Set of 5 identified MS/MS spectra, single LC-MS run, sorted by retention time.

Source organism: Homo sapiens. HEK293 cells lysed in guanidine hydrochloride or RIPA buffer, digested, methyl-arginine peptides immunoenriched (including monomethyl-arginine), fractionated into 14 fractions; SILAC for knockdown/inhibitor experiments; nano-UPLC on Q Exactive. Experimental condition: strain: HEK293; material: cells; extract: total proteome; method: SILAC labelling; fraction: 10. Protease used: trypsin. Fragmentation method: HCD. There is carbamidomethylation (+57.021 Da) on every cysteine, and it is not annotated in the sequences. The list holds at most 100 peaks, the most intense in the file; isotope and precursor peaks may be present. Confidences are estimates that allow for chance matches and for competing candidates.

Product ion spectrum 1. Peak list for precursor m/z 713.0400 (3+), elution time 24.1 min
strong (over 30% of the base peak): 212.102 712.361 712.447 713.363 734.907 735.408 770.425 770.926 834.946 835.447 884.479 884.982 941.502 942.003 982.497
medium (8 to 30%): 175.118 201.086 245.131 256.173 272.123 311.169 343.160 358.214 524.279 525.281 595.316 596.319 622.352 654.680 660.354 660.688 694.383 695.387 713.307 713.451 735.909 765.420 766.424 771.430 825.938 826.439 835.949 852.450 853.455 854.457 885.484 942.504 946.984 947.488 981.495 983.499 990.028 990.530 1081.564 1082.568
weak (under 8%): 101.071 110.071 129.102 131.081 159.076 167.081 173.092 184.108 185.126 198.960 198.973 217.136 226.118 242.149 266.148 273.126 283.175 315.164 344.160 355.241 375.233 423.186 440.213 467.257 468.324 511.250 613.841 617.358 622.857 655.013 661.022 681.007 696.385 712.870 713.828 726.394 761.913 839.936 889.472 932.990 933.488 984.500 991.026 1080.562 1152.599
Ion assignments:
m/z 101.07: Q immonium
m/z 110.07: H immonium
m/z 131.08: a2
m/z 159.08: b2
m/z 173.09: internal-EA-CO
m/z 175.12: y1
m/z 184.11: internal-PN-CO
m/z 201.09: internal-EA
m/z 212.10: internal-PN
m/z 226.12: internal-PQ
m/z 311.17: internal-PNV
m/z 343.16: internal-NVE
m/z 344.16: internal-NVE M+1
m/z 375.23: y3
m/z 440.21: internal-PNVE
m/z 511.25: internal-PNVEA
m/z 613.84: y10-NH3++
m/z 617.36: y5
m/z 622.35: y10++
m/z 622.86: y10++ M+1
m/z 660.35: y17+++
m/z 660.69: y17+++ M+1
m/z 661.02: y17+++ M+2
m/z 726.39: y12-NH3++
m/z 734.91: y12++
m/z 735.41: y12++ M+1
m/z 735.91: y12++ M+2
m/z 761.91: y13-NH3++
m/z 770.43: y13++
m/z 770.93: y13++ M+1
m/z 771.43: y13++ M+2
m/z 825.94: y14-H2O++
m/z 826.44: y14-NH3++
m/z 834.95: y14++
m/z 835.45: y14++ M+1
m/z 835.95: y14++ M+2
m/z 884.48: y15++
m/z 884.98: y15++ M+1
m/z 885.48: y15++ M+2
m/z 932.99: y16-NH3++
m/z 933.49: y16-NH3++ M+1
m/z 941.50: y16++
m/z 942.00: y16++ M+1
m/z 942.50: y16++ M+2
m/z 990.03: y17++
m/z 990.53: y17++ M+1
m/z 991.03: y17++ M+2
Possible sequences:
- ASPNVEAPQPHRHVLEISR, probability 0.90

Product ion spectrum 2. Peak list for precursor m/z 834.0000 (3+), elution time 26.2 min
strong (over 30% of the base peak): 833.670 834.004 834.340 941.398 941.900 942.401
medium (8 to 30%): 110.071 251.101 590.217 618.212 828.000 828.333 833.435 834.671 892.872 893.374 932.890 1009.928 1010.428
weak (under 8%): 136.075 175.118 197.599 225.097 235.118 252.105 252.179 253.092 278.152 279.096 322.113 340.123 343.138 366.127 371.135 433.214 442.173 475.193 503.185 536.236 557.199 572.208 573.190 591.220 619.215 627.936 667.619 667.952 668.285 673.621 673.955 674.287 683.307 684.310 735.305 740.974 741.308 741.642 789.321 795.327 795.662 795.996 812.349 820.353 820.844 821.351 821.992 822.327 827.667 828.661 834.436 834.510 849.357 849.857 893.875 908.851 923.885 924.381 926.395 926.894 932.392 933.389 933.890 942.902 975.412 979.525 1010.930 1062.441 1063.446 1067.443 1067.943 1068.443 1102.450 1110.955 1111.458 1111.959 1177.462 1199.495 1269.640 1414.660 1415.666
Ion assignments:
m/z 110.07: H immonium
m/z 136.08: Y immonium
m/z 175.12: y1
m/z 225.10: internal-DH-CO
m/z 235.12: internal-HP
m/z 251.10: a2
m/z 252.11: a2 M+1
m/z 253.09: internal-DH
m/z 279.10: b2
m/z 322.11: internal-SDH-H2O
m/z 340.12: internal-SDH
m/z 366.13: b3
m/z 433.21: y4
m/z 503.19: internal-YSDH
m/z 590.22: a5
m/z 591.22: a5 M+1
m/z 618.21: b5
m/z 619.22: b5 M+1
m/z 683.31: y6
m/z 684.31: y6 M+1
m/z 740.97: y20+++
m/z 741.31: y20+++ M+1
m/z 741.64: y20+++ M+2
m/z 795.33: y7-NH3
m/z 812.35: y7
m/z 820.84: y14++
m/z 821.35: y14++ M+1
m/z 827.67: prec-H2O+++
m/z 828.00: prec-NH3+++
m/z 828.33: prec-NH3+++ M+1
m/z 828.66: prec-NH3+++ M+2
m/z 833.67: prec+++
m/z 834.00: prec+++ M+1
m/z 834.34: prec+++ M+2
m/z 834.67: prec+++ M+3
m/z 849.36: y15++
m/z 849.86: y15++ M+1
m/z 892.87: y16++
m/z 893.37: y16++ M+1
m/z 893.88: y16++ M+2
m/z 908.85: b16++
m/z 932.39: y17-H2O++
m/z 932.89: y17-NH3++
m/z 933.39: y17-NH3++ M+1
m/z 933.89: y17-NH3++ M+2
m/z 941.40: y17++
m/z 941.90: y17++ M+1
m/z 942.40: y17++ M+2
m/z 942.90: y17++ M+3
m/z 975.41: y8
m/z 1009.93: y18++
m/z 1010.43: y18++ M+1
m/z 1010.93: y18++ M+2
m/z 1062.44: y9
m/z 1063.45: y9 M+1
m/z 1067.44: y19++
m/z 1067.94: y19++ M+1
m/z 1068.44: y19++ M+2
m/z 1102.45: y20-NH3++
m/z 1110.96: y20++
m/z 1111.46: y20++ M+1
m/z 1111.96: y20++ M+2
m/z 1177.46: y10
Possible sequences:
- DYSDHPSGGSYRDSYESYGNSR at M+1, probability 0.90

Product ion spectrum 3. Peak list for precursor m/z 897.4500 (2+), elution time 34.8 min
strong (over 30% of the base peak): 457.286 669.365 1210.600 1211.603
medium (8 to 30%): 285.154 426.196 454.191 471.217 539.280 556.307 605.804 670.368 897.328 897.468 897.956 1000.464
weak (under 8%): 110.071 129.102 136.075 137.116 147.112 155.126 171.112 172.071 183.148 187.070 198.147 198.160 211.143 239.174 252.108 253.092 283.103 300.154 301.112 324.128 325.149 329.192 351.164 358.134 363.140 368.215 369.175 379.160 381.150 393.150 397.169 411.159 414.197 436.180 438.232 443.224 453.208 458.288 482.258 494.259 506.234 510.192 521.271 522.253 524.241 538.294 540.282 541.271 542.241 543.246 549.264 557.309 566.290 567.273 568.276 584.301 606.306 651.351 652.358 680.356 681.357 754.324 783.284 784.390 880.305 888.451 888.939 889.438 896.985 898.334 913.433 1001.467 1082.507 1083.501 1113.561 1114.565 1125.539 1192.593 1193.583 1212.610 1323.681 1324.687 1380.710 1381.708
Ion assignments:
m/z 129.10: y1-H2O
m/z 147.11: y1
m/z 171.11: b2
m/z 172.07: internal-NG
m/z 183.15: internal-LP-CO
m/z 187.07: internal-GE
m/z 211.14: internal-LP
m/z 283.10: internal-GEN-H2O
m/z 285.15: internal-NGL
m/z 300.15: b3
m/z 301.11: internal-GEN
m/z 358.13: internal-GENG
m/z 397.17: b4-NH3
m/z 414.20: b4
m/z 443.22: a5
m/z 453.21: b5-H2O
m/z 454.19: b5-NH3
m/z 457.29: y4
m/z 458.29: y4 M+1
m/z 471.22: b5
m/z 542.24: internal-PISED
m/z 543.25: internal-PISED M+1
m/z 556.31: a6
m/z 557.31: a6 M+1
m/z 566.29: b6-H2O
m/z 567.27: b6-NH3
m/z 568.28: b6-NH3 M+1
m/z 584.30: b6
m/z 605.80: y11++
m/z 606.31: y11++ M+1
m/z 651.35: y6-H2O
m/z 669.37: y6
m/z 670.37: y6 M+1
m/z 784.39: y7
m/z 888.45: prec-H2O++
m/z 888.94: prec-NH3++
m/z 889.44: prec-NH3++ M+1
m/z 913.43: y8
m/z 1000.46: y9
m/z 1001.47: y9 M+1
m/z 1125.54: b11
m/z 1192.59: y11-H2O
m/z 1210.60: y11
m/z 1211.60: y11 M+1
m/z 1212.61: y11 M+2
m/z 1323.68: y12
m/z 1324.69: y12 M+1
m/z 1380.71: y13
m/z 1381.71: y13 M+1
Possible sequences:
- LGENGLPISEDPDGPRK, probability 0.99

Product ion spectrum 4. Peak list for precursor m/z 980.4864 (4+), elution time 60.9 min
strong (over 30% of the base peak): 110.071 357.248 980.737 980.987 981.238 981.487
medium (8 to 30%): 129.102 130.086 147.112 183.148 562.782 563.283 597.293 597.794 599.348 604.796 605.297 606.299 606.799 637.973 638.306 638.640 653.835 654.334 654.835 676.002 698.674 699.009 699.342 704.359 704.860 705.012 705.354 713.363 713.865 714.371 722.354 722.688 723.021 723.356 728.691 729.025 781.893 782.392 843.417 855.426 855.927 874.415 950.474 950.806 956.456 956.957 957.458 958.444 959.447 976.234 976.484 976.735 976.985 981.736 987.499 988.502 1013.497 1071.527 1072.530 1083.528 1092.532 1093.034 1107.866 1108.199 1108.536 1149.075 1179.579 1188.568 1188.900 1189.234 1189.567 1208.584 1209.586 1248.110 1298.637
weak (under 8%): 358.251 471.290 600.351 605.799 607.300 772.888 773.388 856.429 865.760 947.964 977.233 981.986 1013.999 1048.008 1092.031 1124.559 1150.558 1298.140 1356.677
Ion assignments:
m/z 110.07: H immonium
m/z 129.10: y1-H2O
m/z 130.09: y1-NH3
m/z 147.11: y1
m/z 357.25: y3
m/z 358.25: y3 M+1
m/z 471.29: y4
m/z 562.78: b10++
m/z 563.28: b10++ M+1
m/z 597.29: b11-H2O++
m/z 597.79: b11-H2O++ M+1
m/z 599.35: y5
m/z 600.35: y5 M+1
m/z 604.80: y10++
m/z 605.30: y10++ M+1
m/z 605.80: y10++ M+2
m/z 606.30: b11++
m/z 606.80: b11++ M+1
m/z 607.30: b11++ M+2
m/z 637.97: b17+++
m/z 638.31: b17+++ M+1
m/z 638.64: b17+++ M+2
m/z 653.84: b12-H2O++
m/z 654.33: y11++
m/z 654.84: y11++ M+1
m/z 704.36: b13-H2O++
m/z 704.86: y12++
m/z 713.36: b13++
m/z 713.87: b13++ M+1
m/z 714.37: b13++ M+2
m/z 772.89: b14-H2O++
m/z 773.39: b14-H2O++ M+1
m/z 781.89: b14++
m/z 782.39: b14++ M+1
m/z 843.42: y7
m/z 855.43: b15++
m/z 855.93: b15++ M+1
m/z 856.43: b15++ M+2
m/z 865.76: y24+++
m/z 874.42: b8
m/z 956.46: b17++
m/z 956.96: b17++ M+1
m/z 957.46: b17++ M+2
m/z 958.44: y8
m/z 959.45: y8 M+1
m/z 976.23: prec-NH3++++
m/z 976.48: prec-NH3++++ M+1
m/z 976.74: prec-NH3++++ M+2
m/z 976.99: prec-NH3++++ M+3
m/z 987.50: b9
m/z 988.50: b9 M+1
m/z 1048.01: b19-NH3++
m/z 1071.53: y9
m/z 1072.53: y9 M+1
m/z 1083.53: b20-NH3++
m/z 1092.03: b20++
m/z 1092.53: b20++ M+1
m/z 1093.03: b20++ M+2
m/z 1124.56: b10
m/z 1208.58: y10
m/z 1209.59: y10 M+1
m/z 1298.14: y24++
m/z 1298.64: y24++ M+1
Possible sequences:
- RANVMSSQLHSLTHFSDISALTGGTVHLDEDQNPIK, probability 0.99

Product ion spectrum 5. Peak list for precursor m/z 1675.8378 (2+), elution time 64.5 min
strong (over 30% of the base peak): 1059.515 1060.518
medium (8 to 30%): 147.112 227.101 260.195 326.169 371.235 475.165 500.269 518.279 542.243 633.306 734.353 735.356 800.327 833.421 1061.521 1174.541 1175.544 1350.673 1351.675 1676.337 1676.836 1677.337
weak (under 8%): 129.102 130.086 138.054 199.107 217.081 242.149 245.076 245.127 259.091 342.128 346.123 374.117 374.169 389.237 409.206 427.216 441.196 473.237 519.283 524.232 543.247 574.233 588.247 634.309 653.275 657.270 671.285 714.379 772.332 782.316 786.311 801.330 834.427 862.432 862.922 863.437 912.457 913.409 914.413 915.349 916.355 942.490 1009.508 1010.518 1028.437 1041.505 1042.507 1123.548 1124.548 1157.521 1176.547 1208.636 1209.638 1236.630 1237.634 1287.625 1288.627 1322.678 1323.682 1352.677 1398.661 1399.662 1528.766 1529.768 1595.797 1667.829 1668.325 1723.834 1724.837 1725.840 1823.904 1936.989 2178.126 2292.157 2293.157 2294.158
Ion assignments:
m/z 129.10: y1-H2O
m/z 130.09: y1-NH3
m/z 147.11: y1
m/z 199.11: internal-PE-CO
m/z 217.08: internal-TD
m/z 227.10: internal-PE
m/z 242.15: internal-LQ
m/z 245.08: internal-DE
m/z 245.13: internal-PF
m/z 259.09: internal-EE
m/z 260.20: y2
m/z 326.17: internal-IDP
m/z 342.13: internal-DPE
m/z 346.12: internal-TDE
m/z 371.24: b3
m/z 374.12: internal-DEE
m/z 374.17: internal-PFE
m/z 389.24: y3
m/z 427.22: internal-PEVT
m/z 441.20: internal-DPEV
m/z 473.24: internal-PFEV
m/z 475.17: internal-TDEE
m/z 500.27: y4-H2O
m/z 518.28: y4
m/z 519.28: y4 M+1
m/z 542.24: internal-PEVTD
m/z 543.25: internal-PEVTD M+1
m/z 633.31: y5
m/z 634.31: y5 M+1
m/z 671.29: internal-PEVTDE
m/z 714.38: internal-PFEVLQ
m/z 734.35: y6
m/z 735.36: y6 M+1
m/z 833.42: y7
m/z 834.43: y7 M+1
m/z 862.43: b8
m/z 863.44: b8 M+1
m/z 1009.51: b9
m/z 1010.52: b9 M+1
m/z 1041.51: y9-H2O
m/z 1042.51: y9-H2O M+1
m/z 1059.52: y9
m/z 1060.52: y9 M+1
m/z 1061.52: y9 M+2
m/z 1123.55: b10
m/z 1124.55: b10 M+1
m/z 1157.52: y10-NH3
m/z 1174.54: y10
m/z 1175.54: y10 M+1
m/z 1176.55: y10 M+2
m/z 1208.64: a11
m/z 1209.64: a11 M+1
m/z 1236.63: b11
m/z 1237.63: b11 M+1
m/z 1287.63: y11
m/z 1288.63: y11 M+1
m/z 1322.68: a12
m/z 1323.68: a12 M+1
m/z 1350.67: b12
m/z 1351.68: b12 M+1
m/z 1352.68: b12 M+2
m/z 1398.66: y12-NH3
m/z 1399.66: y12-NH3 M+1
m/z 1528.77: y13
m/z 1529.77: y13 M+1
m/z 1723.83: b15
m/z 1724.84: b15 M+1
m/z 1725.84: b15 M+2
m/z 2292.16: b20
Possible sequences:
- LTRPGSSYFNLNPFEVLQIDPEVTDEEIK, probability 0.99